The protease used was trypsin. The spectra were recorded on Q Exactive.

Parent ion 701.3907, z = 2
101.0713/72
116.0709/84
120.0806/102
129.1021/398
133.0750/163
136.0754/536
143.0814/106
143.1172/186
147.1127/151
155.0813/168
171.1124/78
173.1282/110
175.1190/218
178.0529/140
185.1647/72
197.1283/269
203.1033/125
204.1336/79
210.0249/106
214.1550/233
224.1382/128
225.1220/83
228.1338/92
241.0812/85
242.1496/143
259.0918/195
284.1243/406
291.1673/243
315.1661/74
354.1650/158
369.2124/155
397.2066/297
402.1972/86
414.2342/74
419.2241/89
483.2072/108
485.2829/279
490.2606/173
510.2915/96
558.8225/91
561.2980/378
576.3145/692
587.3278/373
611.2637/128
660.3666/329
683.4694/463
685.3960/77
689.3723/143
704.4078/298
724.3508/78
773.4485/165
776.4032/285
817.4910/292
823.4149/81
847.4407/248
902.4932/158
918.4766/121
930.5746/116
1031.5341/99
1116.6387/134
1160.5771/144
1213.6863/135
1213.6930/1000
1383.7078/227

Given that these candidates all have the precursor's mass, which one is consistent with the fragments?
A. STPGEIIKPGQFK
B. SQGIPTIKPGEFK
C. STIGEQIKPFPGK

The answer is STPGEIIKPGQFK, option A. The counts of b and y ions that match are 8 for A, 1 for B and 3 for C.

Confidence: 0.99
Interpreted peaks: 101.0713 imm. Q, 120.0806 imm. F, 129.1021 y1-H2O, 147.1127 y1, 284.1243 int. PGE, 397.2066 int. PGEI, 510.2915 int. PGEII, 558.8225 y10(2+), 576.3145 y5, 704.4078 y6, 817.4910 y7, 930.5746 y8, 1116.6387 y10, 1213.6930 y11